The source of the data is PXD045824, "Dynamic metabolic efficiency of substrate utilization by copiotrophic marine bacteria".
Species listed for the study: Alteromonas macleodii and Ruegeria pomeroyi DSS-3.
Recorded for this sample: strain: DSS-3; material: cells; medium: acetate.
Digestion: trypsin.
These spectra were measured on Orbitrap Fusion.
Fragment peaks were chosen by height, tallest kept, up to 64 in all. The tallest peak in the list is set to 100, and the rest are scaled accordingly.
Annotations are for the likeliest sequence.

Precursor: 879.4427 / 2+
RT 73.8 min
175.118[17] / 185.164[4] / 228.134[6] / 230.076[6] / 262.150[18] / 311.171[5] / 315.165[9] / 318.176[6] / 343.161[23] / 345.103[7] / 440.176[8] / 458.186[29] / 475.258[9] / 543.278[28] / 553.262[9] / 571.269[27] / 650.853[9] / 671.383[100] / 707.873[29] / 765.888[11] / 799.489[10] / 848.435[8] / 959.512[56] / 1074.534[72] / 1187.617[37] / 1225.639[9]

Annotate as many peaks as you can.
671.38	y6
1074.53	y9
959.51	y8
1187.62	y10
458.19	b5
707.87	y13²⁺
543.28	a6
571.27	b6
343.16	internal-DGGL
262.15	y2
175.12	y1
650.85	y11²⁺
475.26	y4
553.26	b6-H2O
440.18	b5-H2O
345.10	internal-DDGG
230.08	internal-DGG
228.13	internal-GGL
311.17	internal-PVN

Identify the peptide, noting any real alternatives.
1. LDDGGLIDC(cam)KPVNVSR (0.99)

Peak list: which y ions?
y1, y2, y4, y6, y8, y9, y10, y11 and y13.

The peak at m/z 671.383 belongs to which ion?
The peak at m/z 671.383 comes from y6, that is, the last 6 residues (PVNVSR), charge 1+.